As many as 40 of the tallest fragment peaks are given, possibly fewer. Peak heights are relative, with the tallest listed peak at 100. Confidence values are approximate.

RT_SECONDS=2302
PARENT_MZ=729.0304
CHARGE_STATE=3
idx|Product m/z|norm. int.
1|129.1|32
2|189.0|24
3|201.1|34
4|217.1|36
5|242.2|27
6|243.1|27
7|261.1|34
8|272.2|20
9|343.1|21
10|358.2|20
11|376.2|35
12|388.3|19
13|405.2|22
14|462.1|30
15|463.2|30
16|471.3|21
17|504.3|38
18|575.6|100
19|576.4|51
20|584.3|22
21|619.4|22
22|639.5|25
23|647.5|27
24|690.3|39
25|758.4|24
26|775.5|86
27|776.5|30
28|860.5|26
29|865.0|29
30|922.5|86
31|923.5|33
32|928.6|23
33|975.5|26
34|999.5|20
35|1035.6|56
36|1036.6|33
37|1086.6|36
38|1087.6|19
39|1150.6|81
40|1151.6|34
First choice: KIEFEQFLPM[Oxidation]MQAISN[Deamidated]NK - uncertain; else KIEFEQFLP[Oxidation]MMQAISN[Deamidated]NK - outside chance; else KIEFEQFLPMM[Oxidation]QAISN[Deamidated]NK - outside chance
Neutral mass: 2184.069 Da
Assigned peaks, taking the likeliest candidate:
261.1	y2
376.2	y3
463.2	y4
576.4	y5
1150.6	y10
575.6	y10^2
242.2	b2
922.5	b7
462.1	b7^2
1035.6	b8
129.1	y1-H2O
243.1	y2-H2O
358.2	y3-H2O
619.4	a5
388.3	b6^2 or y7^2
647.5	y6 or b5
758.4	b6-NH3 or y7-NH3
775.5	y7 or b6
923.5	b7 iso1
1036.6	b8 iso1
1151.6	y10 iso1

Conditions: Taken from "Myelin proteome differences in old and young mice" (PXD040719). The sample comes from Mus musculus. The sample: strain: C57BL/6J; material: sciatic nerve myelin fraction (pooled nerves); extract: myelin isolated by sucrose gradient ultracentrifugation. The protease here was trypsin. Acquired on Orbitrap Fusion Lumos with HCD. Fragment m/z values are accurate only to about 0.5.